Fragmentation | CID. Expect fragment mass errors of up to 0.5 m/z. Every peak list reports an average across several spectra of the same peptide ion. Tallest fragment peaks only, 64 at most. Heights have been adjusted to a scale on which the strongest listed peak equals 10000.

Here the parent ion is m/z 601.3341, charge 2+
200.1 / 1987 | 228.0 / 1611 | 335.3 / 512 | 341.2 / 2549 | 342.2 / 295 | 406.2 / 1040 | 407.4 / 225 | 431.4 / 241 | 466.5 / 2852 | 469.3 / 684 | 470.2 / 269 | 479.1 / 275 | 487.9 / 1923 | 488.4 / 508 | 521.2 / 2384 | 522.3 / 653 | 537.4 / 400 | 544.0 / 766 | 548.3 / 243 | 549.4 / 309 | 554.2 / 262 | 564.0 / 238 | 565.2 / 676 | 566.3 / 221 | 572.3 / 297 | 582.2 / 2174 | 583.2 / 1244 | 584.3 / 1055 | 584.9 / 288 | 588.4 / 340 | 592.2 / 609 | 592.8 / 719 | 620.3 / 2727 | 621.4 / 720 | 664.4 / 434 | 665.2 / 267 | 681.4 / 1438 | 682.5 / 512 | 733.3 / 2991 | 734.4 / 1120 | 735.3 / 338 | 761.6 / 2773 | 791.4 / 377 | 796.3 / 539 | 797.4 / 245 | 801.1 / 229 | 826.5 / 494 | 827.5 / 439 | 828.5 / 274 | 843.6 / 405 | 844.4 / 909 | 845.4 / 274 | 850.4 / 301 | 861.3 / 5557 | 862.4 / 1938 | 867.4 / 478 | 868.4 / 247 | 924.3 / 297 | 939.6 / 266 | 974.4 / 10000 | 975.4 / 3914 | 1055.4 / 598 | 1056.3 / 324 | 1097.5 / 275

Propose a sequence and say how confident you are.
1. NIIQLVDAGMK (99%)

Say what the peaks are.
m/z 335.3: y3 +GMK
m/z 406.2: y4 +A
m/z 521.2: y5 +D
m/z 620.3: y6 +V
m/z 733.3: y7 +L
m/z 861.3: y8 +Q
m/z 974.4: y9 +I
m/z 487.9: y9++
m/z 228.0: b2 +NI
m/z 341.2: b3 +I
m/z 469.3: b4 +Q
m/z 582.2: b5 +L
m/z 681.4: b6 +V
m/z 796.3: b7 +D
m/z 867.4: b8 +A
m/z 1055.4: b10 +GM
m/z 844.4: y8-NH3
m/z 565.2: b5-NH3
m/z 664.4: b6-NH3
m/z 850.4: b8-NH3
m/z 200.1: a2
m/z 407.4: y4 M+1
m/z 470.2: b4 M+1
m/z 522.3: y5 M+1
m/z 566.3: b5-NH3 M+1
m/z 621.4: y6 M+1
m/z 682.5: b6 M+1
m/z 734.4: y7 M+1
m/z 797.4: b7 M+1
m/z 845.4: y8-NH3 M+1
m/z 862.4: y8 M+1
m/z 868.4: b8 M+1
m/z 975.4: y9 M+1
m/z 1056.3: b10 M+1

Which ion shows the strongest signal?
m/z 974.4 is due to y9, that is, the last 9 residues (IQLVDAGMK), charge 1+.

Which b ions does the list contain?
b2, b3, b4, b5, b6, b7, b8 and b10.

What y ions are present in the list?
y3, y4, y5, y6, y7, y8 and y9.